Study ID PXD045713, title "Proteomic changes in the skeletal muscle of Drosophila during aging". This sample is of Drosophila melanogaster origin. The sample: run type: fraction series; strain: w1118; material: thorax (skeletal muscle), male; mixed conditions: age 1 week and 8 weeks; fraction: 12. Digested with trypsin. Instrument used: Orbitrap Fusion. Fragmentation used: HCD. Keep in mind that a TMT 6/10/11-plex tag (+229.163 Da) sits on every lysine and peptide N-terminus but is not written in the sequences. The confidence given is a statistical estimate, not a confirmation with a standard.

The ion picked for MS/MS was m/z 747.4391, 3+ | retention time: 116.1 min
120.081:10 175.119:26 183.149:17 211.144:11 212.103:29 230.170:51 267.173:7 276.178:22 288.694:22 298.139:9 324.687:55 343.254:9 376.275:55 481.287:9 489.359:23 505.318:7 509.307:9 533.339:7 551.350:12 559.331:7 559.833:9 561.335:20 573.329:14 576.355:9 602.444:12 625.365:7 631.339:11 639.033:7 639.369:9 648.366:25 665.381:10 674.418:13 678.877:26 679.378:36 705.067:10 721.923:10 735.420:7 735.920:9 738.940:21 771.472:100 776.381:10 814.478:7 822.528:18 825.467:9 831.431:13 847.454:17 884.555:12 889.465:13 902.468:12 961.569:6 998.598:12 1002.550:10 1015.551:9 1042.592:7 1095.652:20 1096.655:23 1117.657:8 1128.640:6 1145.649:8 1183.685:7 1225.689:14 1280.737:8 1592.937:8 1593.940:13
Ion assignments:
y(7): 771.472
b(3)^2: 324.687
whole tag: 230.170
b(10)^2 M+1: 679.378
int(PN): 212.103
b(10)^2: 678.877
y(1): 175.119
b(3): 648.366
y(10) M+1: 1096.655
y(5): 561.335
y(10): 1095.652
int(LP-28): 183.149
b(8)^2: 573.329
y(15) M+1: 1593.940
y(6): 674.418
y(8): 884.555
y(9): 998.598
int(LP): 211.144
b(3)-17: 631.339
imm(F): 120.081
b(6)^2: 481.287
b(11)^2 M+1: 735.920
a(8): 1117.657
y(15): 1592.937
b(8): 1145.649
b(11)^2: 735.420
b(2)^2: 267.173
b(2): 533.339
b(6): 961.569
Sequence: FRDLLSPSPNLPISSIVR [0.99]
PTMs: only the fixed ones
Theoretical neutral mass: 2239.2891 Da
Precursor error: +2.8 ppm
Matched intensity: 58%
Cleavages seen: 10 of 17
Protein match: Mf5 protein (Mf, Q9VFC7)
Position in protein: 292-309
Taxon: Drosophila melanogaster
Precursor neutral mass: 2239.295 Da